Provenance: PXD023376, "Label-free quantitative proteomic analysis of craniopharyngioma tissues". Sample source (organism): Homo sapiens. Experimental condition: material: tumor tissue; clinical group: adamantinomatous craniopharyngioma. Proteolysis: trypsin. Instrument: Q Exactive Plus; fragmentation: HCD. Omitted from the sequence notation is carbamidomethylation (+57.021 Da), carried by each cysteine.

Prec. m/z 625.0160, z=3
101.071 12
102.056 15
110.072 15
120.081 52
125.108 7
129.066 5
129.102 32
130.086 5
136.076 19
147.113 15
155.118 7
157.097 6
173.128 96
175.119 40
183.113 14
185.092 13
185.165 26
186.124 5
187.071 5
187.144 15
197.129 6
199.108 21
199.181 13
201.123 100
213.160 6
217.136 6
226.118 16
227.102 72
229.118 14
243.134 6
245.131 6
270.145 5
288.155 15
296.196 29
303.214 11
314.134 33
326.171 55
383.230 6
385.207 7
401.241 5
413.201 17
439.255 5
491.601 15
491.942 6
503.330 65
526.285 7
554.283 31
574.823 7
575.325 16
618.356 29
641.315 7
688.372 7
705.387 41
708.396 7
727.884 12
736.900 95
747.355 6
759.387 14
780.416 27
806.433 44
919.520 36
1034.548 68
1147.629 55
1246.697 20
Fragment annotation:
mz,ion
201.123,b2
173.128,a2
736.900,y13 2+
227.102,int(PE)
1034.548,y9
503.330,y4
326.171,int(PEV)
1147.629,y10
806.433,y7
705.387,y6
175.119,y1
919.520,y8
314.134,int(SPE)
554.283,int(PEVLD)
618.356,y5
296.196,b3-H2O
780.416,y14 2+
185.165,int(VL-CO)
199.108,int(PE-CO)
1246.697,y11
413.201,int(SPEV)
102.056,imm E
288.155,int(SLS)
229.118,int(EV)
183.113,b2-H2O
185.092,int(SP)
303.214,y2
688.372,y12 2+
708.396,b7-H2O
385.207,int(SLSP)
157.097,int(SP-CO)
383.230,b4-H2O
213.160,int(VL)
270.145,int(SLS-H2O)
401.241,b4
439.255,int(PEVL)
Peptide: LSLSPEVLDLTSN(+0.98)SLKR, probability 99%
PTMs: deamidation on N13
Chemical formula: C81H141N21O29
Theoretical neutral mass: 1872.0204 Da
Precursor mass error: +3.1 ppm
Backbone bonds with an ion: 14 of 16
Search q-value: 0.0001
Source protein: Laminin subunit alpha-3 (LAMA3, Q16787)
Protein's organism: Homo sapiens
Observed mass: 1872.026 Da